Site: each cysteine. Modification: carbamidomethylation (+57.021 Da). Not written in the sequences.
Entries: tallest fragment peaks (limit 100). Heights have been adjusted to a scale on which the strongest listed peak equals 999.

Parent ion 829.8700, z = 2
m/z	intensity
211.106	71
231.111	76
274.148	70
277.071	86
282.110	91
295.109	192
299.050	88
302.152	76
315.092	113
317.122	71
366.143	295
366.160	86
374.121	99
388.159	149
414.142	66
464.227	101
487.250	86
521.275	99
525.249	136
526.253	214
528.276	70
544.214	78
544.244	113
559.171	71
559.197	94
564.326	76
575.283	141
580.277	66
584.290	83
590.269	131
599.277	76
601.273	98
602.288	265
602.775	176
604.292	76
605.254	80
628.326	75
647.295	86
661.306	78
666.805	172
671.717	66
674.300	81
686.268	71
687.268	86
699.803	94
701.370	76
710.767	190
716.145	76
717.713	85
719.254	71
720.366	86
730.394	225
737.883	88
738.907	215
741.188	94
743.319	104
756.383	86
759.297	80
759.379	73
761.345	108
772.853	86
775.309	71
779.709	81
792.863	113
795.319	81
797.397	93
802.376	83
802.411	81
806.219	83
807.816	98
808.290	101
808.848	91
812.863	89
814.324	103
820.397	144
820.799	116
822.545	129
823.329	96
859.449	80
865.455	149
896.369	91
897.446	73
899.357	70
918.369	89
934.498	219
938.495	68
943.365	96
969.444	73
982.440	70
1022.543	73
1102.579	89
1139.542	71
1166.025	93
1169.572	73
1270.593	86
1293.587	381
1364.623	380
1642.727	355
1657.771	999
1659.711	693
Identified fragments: 525.25 [y4]; 1293.59 [y11]; 647.30 [y11 2+]; 1364.62 [y12]; 295.11 [b2]; 366.14 [b3]; 674.30 [y12-NH3 2+]; 231.11 [b2-CH4SO]; 969.44 [b9-CH4SO]
Match: M(ox)FAPNNDNITFACK
Certainty: 0.60
Neutral mass: 1657.725 Da

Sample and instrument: Protease: trypsin. MS instrument: timsTOF Pro.